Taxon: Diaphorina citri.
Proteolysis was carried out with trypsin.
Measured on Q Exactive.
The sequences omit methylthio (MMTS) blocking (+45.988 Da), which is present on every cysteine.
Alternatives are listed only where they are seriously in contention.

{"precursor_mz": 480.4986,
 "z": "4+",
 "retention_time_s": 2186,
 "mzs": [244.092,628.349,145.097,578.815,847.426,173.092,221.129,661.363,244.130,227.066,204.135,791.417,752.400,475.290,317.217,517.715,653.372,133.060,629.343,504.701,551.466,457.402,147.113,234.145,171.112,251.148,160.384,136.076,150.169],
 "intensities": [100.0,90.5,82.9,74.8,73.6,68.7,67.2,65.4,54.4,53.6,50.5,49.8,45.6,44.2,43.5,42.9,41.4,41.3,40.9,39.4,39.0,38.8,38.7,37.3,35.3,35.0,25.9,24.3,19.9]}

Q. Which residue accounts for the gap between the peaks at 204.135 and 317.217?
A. The separation is 113.082, consistent with leucine or isoleucine (L/I) at residue mass 113.084.

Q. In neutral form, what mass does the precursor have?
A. With 1.00728 as the proton mass, (m/z − 1.00728) × 4 = 1917.965 Da.

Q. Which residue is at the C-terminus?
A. The residue is lysine (K).

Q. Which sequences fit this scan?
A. ATDQTFVDKLM[Oxidation]AQHLGK
Confidence: secure
Not ruled out: n/a

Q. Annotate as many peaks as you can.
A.
ion	m/z
y11^2	628.349
a2	145.097
y10^2	578.815
b2	173.092
y2	204.135
y13^2	752.400
y3	317.217
y6	653.372
y1	147.113

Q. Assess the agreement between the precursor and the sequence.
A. The computed m/z is 480.4977; the error is therefore +1.8 ppm.

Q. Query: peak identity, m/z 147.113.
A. The peak at m/z 147.113 belongs to y1, i.e. the last residue (K), charge 1+.